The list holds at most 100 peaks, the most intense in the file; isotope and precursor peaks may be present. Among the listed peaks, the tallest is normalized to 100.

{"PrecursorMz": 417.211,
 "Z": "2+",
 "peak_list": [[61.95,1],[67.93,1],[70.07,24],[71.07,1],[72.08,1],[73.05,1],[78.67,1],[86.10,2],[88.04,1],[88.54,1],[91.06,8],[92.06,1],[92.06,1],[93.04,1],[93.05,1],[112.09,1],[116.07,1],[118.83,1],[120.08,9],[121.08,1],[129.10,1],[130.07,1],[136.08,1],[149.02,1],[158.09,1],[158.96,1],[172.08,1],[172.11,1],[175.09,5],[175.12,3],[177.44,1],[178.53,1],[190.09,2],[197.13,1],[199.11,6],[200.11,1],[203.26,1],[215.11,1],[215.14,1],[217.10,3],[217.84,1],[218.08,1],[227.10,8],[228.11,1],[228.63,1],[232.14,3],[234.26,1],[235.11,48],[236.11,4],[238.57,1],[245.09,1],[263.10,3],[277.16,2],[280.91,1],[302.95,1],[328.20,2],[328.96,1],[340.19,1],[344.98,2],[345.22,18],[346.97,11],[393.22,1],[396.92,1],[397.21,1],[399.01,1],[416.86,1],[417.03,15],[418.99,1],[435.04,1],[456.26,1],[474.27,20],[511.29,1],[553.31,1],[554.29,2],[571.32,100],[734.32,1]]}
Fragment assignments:
175.12,y1
232.14,y2
345.22,y3
474.27,y4
571.32,y5
263.10,b2
158.09,y1-NH3
215.11,y2-NH3
328.20,y3-NH3
456.26,y4-H2O
228.63,y4-H2O 2+
553.31,y5-H2O
554.29,y5-NH3
277.16,y5-H2O 2+
245.09,b2-H2O
88.04,a1
235.11,a2
199.11,internal-PE-CO
227.10,internal-PE
340.19,internal-PEI
397.21,internal-PEIG
70.07,immonium P
86.10,immonium L/I
112.09,immonium R-NH3
120.08,immonium F
71.07,immonium P 13C
121.08,immonium F 13C
200.11,internal-PE-CO 13C
228.11,internal-PE 13C
236.11,a2 13C
Top candidate: DFPEIGR
Conf.: high
Modifications: none; Elemental formula: C37H56N10O12; Bond coverage: 5 of 6; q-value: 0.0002; Protein match: Elongation factor 1-alpha (ef1a, A0A060HQ54); Protein's organism: Nitrososphaera viennensis

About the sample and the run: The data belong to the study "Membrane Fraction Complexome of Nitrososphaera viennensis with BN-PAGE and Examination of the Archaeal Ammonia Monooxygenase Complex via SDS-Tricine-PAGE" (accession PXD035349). This sample is of Nitrososphaera viennensis EN76 origin. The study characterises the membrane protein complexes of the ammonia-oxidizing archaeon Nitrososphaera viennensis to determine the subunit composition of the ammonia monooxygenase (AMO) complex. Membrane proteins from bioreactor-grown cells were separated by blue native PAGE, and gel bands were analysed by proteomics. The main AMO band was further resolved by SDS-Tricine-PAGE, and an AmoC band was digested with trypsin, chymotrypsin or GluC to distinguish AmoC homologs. Proteins were digested with trypsin. Which instrument? Q Exactive HF. The software merged each recognised isotope cluster into one peak at charge 1.